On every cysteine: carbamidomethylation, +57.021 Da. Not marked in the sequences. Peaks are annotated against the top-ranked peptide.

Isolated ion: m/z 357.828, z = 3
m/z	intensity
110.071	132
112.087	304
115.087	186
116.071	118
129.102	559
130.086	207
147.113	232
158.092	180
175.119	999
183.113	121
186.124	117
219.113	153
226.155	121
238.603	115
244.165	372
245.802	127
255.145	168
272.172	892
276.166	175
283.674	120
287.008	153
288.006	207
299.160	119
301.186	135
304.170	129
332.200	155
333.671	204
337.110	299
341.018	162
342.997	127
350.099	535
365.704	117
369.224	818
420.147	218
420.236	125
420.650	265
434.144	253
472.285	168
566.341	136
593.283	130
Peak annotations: -
Sequence: no peptide assigned
Precursor neutral mass: 1070.462 Da

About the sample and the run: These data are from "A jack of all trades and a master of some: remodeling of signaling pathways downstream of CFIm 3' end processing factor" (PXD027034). The sample was sourced from Homo sapiens. Sample conditions: material: cultured cells (cell line). Instrument of acquisition: Q Exactive HF.